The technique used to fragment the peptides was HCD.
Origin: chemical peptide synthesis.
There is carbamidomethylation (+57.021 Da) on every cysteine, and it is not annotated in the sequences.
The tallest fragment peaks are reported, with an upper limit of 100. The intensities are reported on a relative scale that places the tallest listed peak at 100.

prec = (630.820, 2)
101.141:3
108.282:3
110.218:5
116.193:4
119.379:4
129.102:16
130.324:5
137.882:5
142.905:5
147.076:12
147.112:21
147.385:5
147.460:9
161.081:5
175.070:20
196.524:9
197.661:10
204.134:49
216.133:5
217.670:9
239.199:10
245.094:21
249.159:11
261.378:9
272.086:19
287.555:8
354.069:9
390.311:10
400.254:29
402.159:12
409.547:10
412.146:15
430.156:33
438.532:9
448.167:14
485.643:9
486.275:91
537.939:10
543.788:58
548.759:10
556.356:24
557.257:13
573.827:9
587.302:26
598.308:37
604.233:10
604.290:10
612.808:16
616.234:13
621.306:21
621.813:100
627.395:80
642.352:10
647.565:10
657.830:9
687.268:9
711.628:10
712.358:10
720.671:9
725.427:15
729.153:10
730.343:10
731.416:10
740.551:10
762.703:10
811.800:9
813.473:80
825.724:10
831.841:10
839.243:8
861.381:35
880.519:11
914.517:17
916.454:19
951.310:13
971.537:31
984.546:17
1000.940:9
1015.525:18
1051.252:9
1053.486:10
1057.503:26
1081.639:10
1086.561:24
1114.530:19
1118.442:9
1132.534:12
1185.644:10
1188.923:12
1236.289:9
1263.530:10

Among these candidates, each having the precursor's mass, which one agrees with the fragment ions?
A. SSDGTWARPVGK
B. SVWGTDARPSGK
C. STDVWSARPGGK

A, which is SSDGTWARPVGK. b and y ion matches: 17 for A, 5 for B and 5 for C.

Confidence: 99%
Ion assignments: 129.10 y1-H2O | 147.08 a2 | 147.11 y1 | 175.07 b2 | 204.13 y2 | 272.09 b3-H2O | 400.25 y4 | 430.16 b5-H2O | 448.17 b5 | 486.28 y9++ | 543.79 y10++ | 548.76 b11-H2O++ | 556.36 y5 | 587.30 y11++ | 616.23 b6-H2O | 621.81 parent-H2O++ | 627.40 y6 | 687.27 b7-H2O | 813.47 y7 | 861.38 b8 | 914.52 y8 | 971.54 y9 | 1057.50 b10 | 1086.56 y10 | 1114.53 b11